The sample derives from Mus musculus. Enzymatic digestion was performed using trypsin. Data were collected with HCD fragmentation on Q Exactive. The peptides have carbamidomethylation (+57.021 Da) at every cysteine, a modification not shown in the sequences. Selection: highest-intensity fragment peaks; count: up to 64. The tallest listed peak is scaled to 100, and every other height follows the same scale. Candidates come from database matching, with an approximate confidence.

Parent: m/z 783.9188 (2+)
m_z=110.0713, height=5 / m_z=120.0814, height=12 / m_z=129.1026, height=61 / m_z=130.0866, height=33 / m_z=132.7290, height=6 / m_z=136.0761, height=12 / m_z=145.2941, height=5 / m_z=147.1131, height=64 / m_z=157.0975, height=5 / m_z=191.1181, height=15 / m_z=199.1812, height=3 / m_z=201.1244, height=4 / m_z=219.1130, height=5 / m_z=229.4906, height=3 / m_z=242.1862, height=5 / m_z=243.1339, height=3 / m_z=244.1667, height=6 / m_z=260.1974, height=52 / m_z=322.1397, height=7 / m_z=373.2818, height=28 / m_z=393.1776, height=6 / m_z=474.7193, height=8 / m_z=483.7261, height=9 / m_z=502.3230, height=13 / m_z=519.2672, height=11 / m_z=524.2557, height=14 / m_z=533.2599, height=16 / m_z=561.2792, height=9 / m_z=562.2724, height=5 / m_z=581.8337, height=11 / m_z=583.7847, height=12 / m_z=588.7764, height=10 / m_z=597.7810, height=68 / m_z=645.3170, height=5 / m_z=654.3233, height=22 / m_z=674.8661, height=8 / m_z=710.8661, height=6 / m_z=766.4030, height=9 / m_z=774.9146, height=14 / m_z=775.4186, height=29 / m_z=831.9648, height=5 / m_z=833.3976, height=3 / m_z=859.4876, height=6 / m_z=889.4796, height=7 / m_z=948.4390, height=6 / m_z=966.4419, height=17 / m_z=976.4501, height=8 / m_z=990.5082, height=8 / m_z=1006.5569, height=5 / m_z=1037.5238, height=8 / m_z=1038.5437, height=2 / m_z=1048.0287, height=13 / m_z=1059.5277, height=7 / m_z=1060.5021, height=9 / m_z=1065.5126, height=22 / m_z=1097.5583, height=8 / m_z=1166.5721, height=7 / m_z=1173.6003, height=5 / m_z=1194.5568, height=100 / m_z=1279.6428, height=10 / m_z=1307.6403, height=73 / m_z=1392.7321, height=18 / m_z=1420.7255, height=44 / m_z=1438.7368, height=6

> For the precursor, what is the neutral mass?
Subtract 1.00728 from the m/z and multiply the result by 2: 1565.823 Da.

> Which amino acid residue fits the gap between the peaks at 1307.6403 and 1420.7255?
The residue mass of leucine or isoleucine (L/I) is 113.0841, which matches the gap of 113.0852.

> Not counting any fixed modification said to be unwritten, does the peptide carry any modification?
None.

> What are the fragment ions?
147.1131 y1 +K, 260.1974 y2 +L, 373.2818 y3 +L, 502.3230 y4 +E, 859.4876 y9, 1006.5569 y10 +F, 581.8337 y11²⁺ +R, 674.8661 y13²⁺ +GE, 219.1130 b2 +AF, 561.2792 b5 +GER, 966.4419 b10, 483.7261 b10²⁺, 1065.5126 b11 +V, 533.2599 b11²⁺, 1194.5568 b12 +E, 597.7810 b12²⁺, 1307.6403 b13 +L, 654.3233 b13²⁺, 1420.7255 b14 +L, 710.8661 b14²⁺, 129.1026 y1-H2O, 130.0866 y1-NH3, 242.1862 y2-H2O, 948.4390 b10-H2O, 474.7193 b10-H2O²⁺, 524.2557 b11-H2O²⁺, 588.7764 b12-H2O²⁺, 645.3170 b13-H2O²⁺, 191.1181 a2, 1037.5238 a11, 1279.6428 a13, 1392.7321 a14, 774.9146 p-H2O²⁺, 243.1339 internal EL, 120.0814 imm(F)

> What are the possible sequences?
1) AFGERFGGGSVELLK 0.99